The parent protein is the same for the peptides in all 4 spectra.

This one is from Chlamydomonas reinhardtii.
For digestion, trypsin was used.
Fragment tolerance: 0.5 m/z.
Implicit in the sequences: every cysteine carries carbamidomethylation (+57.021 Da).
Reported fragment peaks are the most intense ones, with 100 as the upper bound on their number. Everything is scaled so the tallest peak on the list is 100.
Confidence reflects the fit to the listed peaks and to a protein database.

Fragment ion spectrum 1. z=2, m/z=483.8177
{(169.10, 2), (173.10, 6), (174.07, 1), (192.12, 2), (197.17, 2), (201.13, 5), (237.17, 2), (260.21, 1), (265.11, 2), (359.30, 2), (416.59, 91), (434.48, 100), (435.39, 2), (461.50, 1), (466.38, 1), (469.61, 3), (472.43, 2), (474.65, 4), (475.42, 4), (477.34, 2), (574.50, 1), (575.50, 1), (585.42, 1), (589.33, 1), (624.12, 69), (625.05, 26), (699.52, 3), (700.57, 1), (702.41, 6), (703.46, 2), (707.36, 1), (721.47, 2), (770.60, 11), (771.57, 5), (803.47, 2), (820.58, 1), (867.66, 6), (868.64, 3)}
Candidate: VPANLLLVK
Confidence: confident
Alternative assignments: none
Fragment ions:
b2	197.17
y3	359.30
y8 2+	434.48
y6	699.52
y6 isotope	700.57
b7	721.47
y7	770.60
y7 isotope	771.57
b8	820.58
y8	867.66
y8 isotope	868.64

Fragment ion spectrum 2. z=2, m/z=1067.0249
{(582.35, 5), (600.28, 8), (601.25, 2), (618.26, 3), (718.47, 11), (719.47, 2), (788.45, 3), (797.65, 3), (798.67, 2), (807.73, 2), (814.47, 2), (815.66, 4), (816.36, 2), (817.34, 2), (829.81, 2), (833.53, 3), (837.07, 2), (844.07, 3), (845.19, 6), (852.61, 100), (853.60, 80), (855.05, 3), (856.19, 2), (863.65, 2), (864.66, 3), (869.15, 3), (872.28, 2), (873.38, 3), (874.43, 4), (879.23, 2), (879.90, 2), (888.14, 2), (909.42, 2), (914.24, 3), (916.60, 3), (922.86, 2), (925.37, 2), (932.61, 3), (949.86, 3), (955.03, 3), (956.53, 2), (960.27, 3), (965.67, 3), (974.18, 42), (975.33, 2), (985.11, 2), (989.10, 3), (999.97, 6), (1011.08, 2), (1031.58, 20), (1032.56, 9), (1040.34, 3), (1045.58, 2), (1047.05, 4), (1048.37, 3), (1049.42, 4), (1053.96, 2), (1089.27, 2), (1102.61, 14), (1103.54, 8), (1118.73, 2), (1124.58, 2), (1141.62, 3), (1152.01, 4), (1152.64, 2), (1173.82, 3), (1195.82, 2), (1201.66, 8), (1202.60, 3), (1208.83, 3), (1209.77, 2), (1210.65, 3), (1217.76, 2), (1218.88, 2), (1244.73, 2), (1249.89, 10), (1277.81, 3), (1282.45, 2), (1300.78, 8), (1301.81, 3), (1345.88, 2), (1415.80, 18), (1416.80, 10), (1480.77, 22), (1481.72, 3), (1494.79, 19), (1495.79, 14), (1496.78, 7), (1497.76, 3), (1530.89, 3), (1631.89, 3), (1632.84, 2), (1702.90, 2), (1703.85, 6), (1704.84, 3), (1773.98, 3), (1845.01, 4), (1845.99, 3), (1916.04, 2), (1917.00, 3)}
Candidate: ADFLRGQGADAVVDSEAAAAAK
Confidence: confident
Alternative assignments: none
Fragment ions:
y8	718.47
y8 isotope	719.47
b7	788.45
y9	833.53
b9	916.60
y10	932.61
y20 2+	974.18
b10 or y11	1031.58
y12 or b11	1102.61
b12	1201.66
b12 isotope	1202.60
b13	1300.78
b13 isotope	1301.81
y15	1345.88
b14	1415.80
b14 isotope	1416.80
y17	1530.89
b16	1631.89
b16 isotope	1632.84
b17	1702.90
b18	1773.98
b19	1845.01
b19 isotope	1845.99
b20	1916.04
b20 isotope	1917.00

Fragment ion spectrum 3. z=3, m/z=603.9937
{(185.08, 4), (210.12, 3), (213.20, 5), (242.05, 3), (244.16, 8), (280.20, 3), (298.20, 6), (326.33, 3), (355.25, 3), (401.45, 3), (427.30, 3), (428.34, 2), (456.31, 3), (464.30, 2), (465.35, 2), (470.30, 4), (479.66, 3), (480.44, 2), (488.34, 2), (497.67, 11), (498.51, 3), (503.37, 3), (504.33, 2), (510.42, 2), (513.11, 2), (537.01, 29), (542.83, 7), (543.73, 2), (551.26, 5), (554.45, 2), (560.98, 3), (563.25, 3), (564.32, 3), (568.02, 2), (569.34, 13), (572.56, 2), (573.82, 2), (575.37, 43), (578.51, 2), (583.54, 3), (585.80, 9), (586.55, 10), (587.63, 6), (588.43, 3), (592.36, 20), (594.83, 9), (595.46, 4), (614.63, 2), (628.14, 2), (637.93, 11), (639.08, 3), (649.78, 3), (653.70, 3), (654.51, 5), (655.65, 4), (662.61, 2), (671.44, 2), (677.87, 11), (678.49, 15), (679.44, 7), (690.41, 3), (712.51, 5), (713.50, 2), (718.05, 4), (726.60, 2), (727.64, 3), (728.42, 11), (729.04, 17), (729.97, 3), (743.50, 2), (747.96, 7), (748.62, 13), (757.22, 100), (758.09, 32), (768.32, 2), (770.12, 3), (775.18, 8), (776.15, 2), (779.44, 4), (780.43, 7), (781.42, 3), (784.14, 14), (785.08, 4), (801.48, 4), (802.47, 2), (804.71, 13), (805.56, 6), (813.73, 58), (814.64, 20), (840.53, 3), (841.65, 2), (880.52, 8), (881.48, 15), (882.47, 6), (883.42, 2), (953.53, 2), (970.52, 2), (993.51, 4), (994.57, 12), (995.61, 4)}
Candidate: SPLGTGCLALKELPEPK
Confidence: confident
Alternative assignments: none
Fragment ions:
b2	185.08
y2	244.16
b3	298.20
b5	456.31
y4	470.30
y10 2+	569.34
y16 3+	575.37
y12 2+	677.87
y6	712.51
y6 isotope	713.50
y13 2+	728.42
y14 2+	757.22
b15 2+	784.14
y15 2+	813.73
y7	840.53
y7 isotope	841.65
y8	953.53
b10	970.52

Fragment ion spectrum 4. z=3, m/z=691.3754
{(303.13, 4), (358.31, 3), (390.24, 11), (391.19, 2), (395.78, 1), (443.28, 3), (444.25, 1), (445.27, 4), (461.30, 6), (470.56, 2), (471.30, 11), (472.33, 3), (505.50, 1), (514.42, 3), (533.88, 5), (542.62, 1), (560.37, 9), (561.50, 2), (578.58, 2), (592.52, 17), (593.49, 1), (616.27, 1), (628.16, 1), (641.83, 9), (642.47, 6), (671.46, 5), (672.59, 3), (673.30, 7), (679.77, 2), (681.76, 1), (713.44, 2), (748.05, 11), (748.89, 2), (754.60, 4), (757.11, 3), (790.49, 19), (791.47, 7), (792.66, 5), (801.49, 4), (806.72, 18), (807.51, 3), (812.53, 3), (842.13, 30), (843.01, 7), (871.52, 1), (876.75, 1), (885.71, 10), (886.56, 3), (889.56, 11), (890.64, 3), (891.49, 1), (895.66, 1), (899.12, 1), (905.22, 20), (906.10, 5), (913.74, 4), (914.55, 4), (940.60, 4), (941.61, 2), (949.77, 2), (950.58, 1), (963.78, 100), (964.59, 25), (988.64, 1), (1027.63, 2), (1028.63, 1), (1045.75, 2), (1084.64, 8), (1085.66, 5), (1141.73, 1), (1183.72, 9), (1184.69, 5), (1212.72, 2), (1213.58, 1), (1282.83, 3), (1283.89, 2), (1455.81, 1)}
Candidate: LPFIPGSEVSGVVTEVASGVK
Confidence: confident
Alternative assignments: none
Fragment ions:
y3	303.13
b3	358.31
y4	390.24
y4 isotope	391.19
y9 2+	445.27
y5	461.30
b4	471.30
b4 isotope	472.33
b11-H2O 2+	533.88
y6	560.37
y6 isotope	561.50
b12 2+	592.52
b13 2+	641.83
y7-H2O	671.46
y7-H2O isotope	672.59
b15-H2O 2+	748.05
b15 2+	757.11
y8	790.49
y8 isotope	791.47
y17 2+	801.49
b16 2+	806.72
b17 2+	842.13
b18 2+	885.71
y9	889.56
y9 isotope	890.64
b19-H2O 2+	905.22
b9	940.60
b9 isotope	941.61
b20 2+	963.78
y10	988.64
b10	1027.63
b10 isotope	1028.63
y11	1045.75
b11	1084.64
b11 isotope	1085.66
b12	1183.72
b12 isotope	1184.69
b13	1282.83
b13 isotope	1283.89

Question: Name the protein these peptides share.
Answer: Enoyl reductase (ER) domain-containing protein (CHLRE_16g674050v5, A0A2K3CVJ6).

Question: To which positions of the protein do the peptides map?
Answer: SPLGTGCLALKELPEPK (14-30), LPFIPGSEVSGVVTEVASGVK (63-83), ADFLRGQGADAVVDSEAAAAAK (183-204), VPANLLLVK (257-265).

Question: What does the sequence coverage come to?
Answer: 20% of the sequence (69 out of 340 residues).